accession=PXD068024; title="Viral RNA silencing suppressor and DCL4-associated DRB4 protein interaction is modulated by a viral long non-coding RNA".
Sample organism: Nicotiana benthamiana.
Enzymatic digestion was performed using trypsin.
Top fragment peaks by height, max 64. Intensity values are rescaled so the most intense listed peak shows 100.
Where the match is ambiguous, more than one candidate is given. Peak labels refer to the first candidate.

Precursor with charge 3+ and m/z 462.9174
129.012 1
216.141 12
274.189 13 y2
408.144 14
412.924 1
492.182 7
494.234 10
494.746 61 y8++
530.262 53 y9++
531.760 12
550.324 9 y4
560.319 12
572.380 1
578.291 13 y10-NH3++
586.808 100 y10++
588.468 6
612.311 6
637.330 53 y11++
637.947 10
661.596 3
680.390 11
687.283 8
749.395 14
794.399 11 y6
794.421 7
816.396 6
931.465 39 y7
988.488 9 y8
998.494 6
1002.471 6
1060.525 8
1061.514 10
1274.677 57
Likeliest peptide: ITLAGHDEYIVR
Match probability: 99%
Other contenders: none in contention
PTMs: none
Formula: C62H99N17O19
Calculated monoisotopic mass: 1385.7303 Da
Precursor error: +0.0 ppm
Share of listed intensity explained: 61%
Bonds covered: 8 of 11
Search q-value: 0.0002
Neutral mass: 1385.730 Da